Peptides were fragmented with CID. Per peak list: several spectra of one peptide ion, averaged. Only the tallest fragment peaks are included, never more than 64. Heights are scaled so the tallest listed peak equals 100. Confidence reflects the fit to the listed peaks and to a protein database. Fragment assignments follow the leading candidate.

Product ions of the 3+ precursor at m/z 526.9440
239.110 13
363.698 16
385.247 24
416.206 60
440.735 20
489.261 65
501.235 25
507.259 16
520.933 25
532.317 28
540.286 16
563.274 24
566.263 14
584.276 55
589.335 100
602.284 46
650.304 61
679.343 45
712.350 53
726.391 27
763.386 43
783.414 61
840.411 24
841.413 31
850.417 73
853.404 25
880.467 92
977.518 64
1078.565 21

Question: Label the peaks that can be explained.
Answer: {"385.247": "y3 +LPR", "532.317": "y4 +F", "589.335": "y5 +G", "726.391": "y6 +H", "363.698": "y6 2+", "783.414": "y7 +G", "880.467": "y8 +P", "440.735": "y8 2+", "977.518": "y9 +P", "489.261": "y9 2+", "1078.565": "y10 +T", "239.110": "b2 +HT", "501.235": "b4 +YV", "602.284": "b5 +T", "853.404": "b8 +PPG", "584.276": "b5-H2O", "520.933": "parent-H2O 3+"}

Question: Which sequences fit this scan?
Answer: HTYVTPPGHGFLPR
ID confidence: confident

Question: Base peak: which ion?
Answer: That's y5 at m/z 589.335, in other words the last 5 residues (GFLPR), charge 1+.

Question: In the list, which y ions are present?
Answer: y3, y4, y5, y6, y7, y8, y9 and y10.